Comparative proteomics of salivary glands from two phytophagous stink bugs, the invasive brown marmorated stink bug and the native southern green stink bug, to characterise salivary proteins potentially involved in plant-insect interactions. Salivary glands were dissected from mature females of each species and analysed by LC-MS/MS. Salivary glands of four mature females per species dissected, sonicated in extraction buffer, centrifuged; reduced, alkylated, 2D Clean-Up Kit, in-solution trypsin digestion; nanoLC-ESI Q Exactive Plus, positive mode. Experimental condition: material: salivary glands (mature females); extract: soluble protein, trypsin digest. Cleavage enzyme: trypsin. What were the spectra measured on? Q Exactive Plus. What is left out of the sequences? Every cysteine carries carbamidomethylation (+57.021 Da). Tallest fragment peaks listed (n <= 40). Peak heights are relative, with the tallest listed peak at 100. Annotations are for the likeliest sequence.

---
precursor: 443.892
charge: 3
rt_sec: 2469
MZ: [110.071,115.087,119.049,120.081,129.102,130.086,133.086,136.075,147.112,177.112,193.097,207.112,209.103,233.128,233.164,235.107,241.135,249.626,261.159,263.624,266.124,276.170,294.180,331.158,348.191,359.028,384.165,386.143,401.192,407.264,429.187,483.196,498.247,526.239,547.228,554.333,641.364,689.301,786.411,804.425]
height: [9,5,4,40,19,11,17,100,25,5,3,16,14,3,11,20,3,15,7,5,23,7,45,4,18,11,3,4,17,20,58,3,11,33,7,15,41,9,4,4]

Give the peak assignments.
ion	m/z
immonium H	110.071
immonium F	120.081
y1-H2O	129.102
y1-NH3	130.086
immonium Y	136.075
y1	147.112
int. SF-CO	207.112
b2	209.103
int. FL-CO	233.164
int. SF	235.107
int. FL	261.159
b5++	263.624
b3	266.124
y2-H2O	276.170
y2	294.180
int. SFL	348.191
a4	401.192
y3	407.264
b4	429.187
a5	498.247
b5	526.239
y4	554.333
y5	641.364
b6	689.301
y6-H2O	786.411
y6	804.425

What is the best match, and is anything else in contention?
{"AHGYPYSFLFK": "very strong"}

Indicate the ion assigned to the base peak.
Identity of m/z 136.075: immonium Y - the immonium ion of tyrosine.

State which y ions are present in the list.
y1, y2, y3, y4, y5 and y6.

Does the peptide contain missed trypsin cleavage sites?
The peptide contains none.

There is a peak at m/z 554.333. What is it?
The identity of the m/z 554.333 peak is y4: the last 4 residues (FLFK), charge 1+.